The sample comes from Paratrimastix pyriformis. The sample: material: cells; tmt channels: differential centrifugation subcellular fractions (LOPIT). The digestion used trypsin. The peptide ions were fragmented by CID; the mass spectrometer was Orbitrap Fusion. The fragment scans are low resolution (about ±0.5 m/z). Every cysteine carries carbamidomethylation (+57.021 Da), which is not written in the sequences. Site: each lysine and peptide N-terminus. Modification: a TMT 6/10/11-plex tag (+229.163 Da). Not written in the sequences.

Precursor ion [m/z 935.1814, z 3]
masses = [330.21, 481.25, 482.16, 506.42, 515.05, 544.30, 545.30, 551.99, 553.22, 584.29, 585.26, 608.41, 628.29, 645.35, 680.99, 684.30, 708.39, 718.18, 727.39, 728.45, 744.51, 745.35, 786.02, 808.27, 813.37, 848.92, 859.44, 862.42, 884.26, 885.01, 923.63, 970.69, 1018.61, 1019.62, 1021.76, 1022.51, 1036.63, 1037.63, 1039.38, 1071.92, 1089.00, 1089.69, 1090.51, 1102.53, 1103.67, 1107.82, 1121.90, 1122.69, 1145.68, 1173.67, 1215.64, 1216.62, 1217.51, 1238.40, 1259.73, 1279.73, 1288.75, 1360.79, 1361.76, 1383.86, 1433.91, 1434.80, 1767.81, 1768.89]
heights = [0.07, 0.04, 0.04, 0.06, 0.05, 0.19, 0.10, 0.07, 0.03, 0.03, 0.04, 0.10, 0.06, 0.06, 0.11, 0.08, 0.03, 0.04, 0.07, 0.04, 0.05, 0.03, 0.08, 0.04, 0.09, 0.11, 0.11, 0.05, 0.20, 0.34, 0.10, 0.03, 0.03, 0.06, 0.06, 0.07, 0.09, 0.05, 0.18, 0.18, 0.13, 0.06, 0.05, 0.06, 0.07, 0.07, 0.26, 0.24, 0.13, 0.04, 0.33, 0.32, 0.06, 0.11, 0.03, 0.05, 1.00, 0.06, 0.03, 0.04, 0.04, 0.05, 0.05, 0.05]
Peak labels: 1215.64 = b9; 1216.62 = b9 13C; 884.26 = b15(2+); 1039.38 = b18(2+); 1089.00 = b19(2+); 848.92 = b14(2+); 608.41 = b9(2+); 1036.63 = y10; 813.37 = b6; 684.30 = b5; 727.39 = y7; 1107.82 = y11; 628.29 = y6; 1102.53 = b8; 1089.69 = y11-H2O; 1019.62 = y10-NH3; 515.05 = y5; 1768.89 = b15 13C; 1767.81 = b15; 1037.63 = y10 13C; 1090.51 = y11-H2O 13C; 728.45 = y7 13C; 1383.86 = b11; 1173.67 = b21(2+); 585.26 = b4; 1018.61 = y10-H2O
First choice: GAQVVECELPAGQQAPLVVLGQTPL (very strong)
Modified residues: only the fixed ones | Chemical formula: C121[13C]4H208N31[15N]O38S | Monoisotopic mass: 2802.5153 Da | Share of listed intensity explained: 37% | Bond coverage: 12 of 24 | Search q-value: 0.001 | Protein: Narbonolide/10-deoxymethynolide synthase PikA1 (PAPYR_8948, A0ABQ8U9J5) | Position in protein: 11135-11159 | Species: Paratrimastix pyriformis | Precursor neutral mass: 2802.522 Da | Peptide ends: one end was not made by the enzyme | Stretches of unproven order: G1-V4, C7-E8, P10-A11, G12-Q14, P16-V18, Q22-L25